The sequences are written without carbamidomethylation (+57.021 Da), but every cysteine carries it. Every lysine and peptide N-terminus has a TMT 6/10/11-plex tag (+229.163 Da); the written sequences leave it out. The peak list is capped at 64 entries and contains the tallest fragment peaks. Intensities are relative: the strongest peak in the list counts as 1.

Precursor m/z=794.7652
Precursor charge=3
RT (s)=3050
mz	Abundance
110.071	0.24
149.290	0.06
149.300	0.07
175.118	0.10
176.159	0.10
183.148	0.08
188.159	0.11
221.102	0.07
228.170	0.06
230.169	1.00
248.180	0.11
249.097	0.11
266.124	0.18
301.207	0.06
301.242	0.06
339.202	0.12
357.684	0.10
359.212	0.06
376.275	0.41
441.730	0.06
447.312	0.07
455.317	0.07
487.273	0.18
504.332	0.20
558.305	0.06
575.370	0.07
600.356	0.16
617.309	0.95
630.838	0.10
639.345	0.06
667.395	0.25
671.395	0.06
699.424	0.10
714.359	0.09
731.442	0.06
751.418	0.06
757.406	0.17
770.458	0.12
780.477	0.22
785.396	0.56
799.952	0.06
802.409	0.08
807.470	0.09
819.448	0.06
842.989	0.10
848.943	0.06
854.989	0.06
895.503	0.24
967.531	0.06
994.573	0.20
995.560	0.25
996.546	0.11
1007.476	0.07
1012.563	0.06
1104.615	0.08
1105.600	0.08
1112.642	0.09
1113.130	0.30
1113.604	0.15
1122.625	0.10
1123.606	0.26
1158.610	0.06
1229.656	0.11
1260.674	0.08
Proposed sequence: GQSDPAPLQHQVDIYQK
Conf.: 0.99
PTMs: only the fixed ones; Precursor mass error: -0.3 ppm; Matched intensity: 56%; Cleavages seen: 11 of 16; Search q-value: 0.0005; Order not fixed by the main ion series: G1-D4, P7-Q9
Fragment annotation: 110.071 [imm H], 230.169 [tag ion], 266.124 [internal-QH], 339.202 [internal-PLQ], 376.275 [y1], 504.332 [y2], 617.309 [b4], 630.838 [b10++], 667.395 [y3], 714.359 [b5], 757.406 [a6], 780.477 [y4], 785.396 [b6], 895.503 [y5], 994.573 [y6], 1104.615 [y7-H2O], 1122.625 [y7], 1123.606 [b9]

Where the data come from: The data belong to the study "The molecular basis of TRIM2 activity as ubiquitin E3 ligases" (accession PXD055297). The study's record names Homo sapiens and Mus musculus. Conditions of this sample: method: TMT isobaric labelling, high pH reversed-phase fractionation, nanoLC-MS/MS DDA; fraction: fraction 10. Protein cleavage by trypsin. Which fragmentation method? HCD.